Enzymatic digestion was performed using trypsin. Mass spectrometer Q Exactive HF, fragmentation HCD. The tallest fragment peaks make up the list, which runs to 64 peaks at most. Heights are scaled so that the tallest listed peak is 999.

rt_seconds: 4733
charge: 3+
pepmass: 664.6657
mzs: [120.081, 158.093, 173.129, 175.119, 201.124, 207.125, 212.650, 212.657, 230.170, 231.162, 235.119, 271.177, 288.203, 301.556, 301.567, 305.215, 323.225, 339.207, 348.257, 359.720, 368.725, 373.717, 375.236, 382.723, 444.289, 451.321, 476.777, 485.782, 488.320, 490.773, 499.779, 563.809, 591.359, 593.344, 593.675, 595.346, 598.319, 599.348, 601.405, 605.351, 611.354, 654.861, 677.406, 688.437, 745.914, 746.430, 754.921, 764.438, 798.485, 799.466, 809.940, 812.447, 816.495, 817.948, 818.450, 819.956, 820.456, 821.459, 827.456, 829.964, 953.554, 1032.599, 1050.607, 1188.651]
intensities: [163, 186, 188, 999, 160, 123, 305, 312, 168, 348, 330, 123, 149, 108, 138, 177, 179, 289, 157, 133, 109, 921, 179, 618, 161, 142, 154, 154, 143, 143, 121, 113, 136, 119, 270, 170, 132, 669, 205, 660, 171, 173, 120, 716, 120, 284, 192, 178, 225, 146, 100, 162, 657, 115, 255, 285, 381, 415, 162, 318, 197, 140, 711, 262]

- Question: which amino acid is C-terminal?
  That is arginine (R).

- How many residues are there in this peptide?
  13 residues long.

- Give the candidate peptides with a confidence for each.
  1. [+304.2071]-RFS[+79.9663]S[+79.9663]PHQSLLSIR - 0.90

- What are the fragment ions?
  y1+ = 175.119; y2+ = 288.203; y3+ = 375.236; y4+ = 488.320; y5+ = 601.405; y6+ = 688.437; y7+ = 816.495; y8+ = 953.554; y9+ = 1050.607; b1++ = 231.162; y1-NH3+ = 158.093; y2-NH3+ = 271.177; y7-H2O+ = 798.485; y7-NH3+ = 799.466; y9-H2O+ = 1032.599; b2-NH3+ = 591.359; b3-H3PO4+ = 677.406; b3-H3PO4++ = 339.207; F immonium = 120.081; intact tag = 305.215

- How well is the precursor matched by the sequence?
  The calculated m/z is 664.6645, so the error is +1.9 ppm.

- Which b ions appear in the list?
  b1.

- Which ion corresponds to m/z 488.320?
  The ion at m/z 488.320 is y4+, corresponding to the last 4 residues (LSIR), charge 1+.